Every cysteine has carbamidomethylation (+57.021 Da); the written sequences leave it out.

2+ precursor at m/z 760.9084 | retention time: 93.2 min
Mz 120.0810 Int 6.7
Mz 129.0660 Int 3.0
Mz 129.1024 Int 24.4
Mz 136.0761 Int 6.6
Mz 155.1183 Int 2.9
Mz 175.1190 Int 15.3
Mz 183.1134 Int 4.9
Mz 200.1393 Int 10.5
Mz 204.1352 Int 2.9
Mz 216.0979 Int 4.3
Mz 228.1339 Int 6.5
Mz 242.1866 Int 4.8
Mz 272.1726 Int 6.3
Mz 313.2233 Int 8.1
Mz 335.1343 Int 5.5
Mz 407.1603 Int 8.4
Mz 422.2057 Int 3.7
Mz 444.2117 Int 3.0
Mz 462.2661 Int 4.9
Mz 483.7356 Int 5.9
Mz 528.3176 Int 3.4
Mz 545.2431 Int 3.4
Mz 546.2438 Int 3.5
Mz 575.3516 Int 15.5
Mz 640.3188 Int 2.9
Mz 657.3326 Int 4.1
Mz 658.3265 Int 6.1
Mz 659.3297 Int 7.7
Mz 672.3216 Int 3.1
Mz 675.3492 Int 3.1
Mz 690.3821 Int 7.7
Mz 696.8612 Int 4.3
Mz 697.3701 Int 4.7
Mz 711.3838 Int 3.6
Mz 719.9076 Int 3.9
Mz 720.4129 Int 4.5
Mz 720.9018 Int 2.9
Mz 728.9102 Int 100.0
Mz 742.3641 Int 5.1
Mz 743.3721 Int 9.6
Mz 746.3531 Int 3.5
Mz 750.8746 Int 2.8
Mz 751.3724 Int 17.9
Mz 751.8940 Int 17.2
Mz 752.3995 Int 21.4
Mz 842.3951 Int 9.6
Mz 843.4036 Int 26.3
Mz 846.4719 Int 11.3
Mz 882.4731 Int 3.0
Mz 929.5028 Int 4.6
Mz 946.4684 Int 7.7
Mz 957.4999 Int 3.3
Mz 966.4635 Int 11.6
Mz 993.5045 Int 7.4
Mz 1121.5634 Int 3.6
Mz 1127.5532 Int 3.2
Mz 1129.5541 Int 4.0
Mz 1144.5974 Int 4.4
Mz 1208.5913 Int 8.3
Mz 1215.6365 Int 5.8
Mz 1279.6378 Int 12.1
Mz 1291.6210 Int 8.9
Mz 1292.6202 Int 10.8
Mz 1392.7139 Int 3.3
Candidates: {"KLASQM[Oxidation]GVDLSTVR": "99%"}
Precursor mass error: -0.4 ppm | Share of listed intensity explained: 50% | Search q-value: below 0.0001 | Precursor neutral mass: 1519.802 Da
Annotation: 728.9102 [p-CH4SO^2+]; 752.3995 [p-NH3^2+]; 575.3516 [y5]; 175.1190 [y1]; 1279.6378 [y12]; 846.4719 [y8]; 1208.5913 [y11]; 313.2233 [b3]; 946.4684 [b9]; 690.3821 [y6]; 993.5045 [y9]; 658.3265 [b6-NH3]; 1215.6365 [y12-CH4SO]; 462.2661 [y4]; 242.1866 [b2]; 929.5028 [y9-CH4SO]; 1144.5974 [y11-CH4SO]; 696.8612 [y13^2+]; 657.3326 [b6-H2O]; 1129.5541 [b11-NH3]; 1121.5634 [y10]; 528.3176 [b5]; 1392.7139 [y13]; 675.3492 [b6]; 882.4731 [b9-CH4SO]; 640.3188 [y12^2+]

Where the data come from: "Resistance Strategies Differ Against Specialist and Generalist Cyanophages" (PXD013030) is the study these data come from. Sample conditions: organism: Synechococcus; treatment: cyanophage infection. Enzymatic digestion was performed using trypsin. Fragment spectra were generated by HCD and measured on Q Exactive.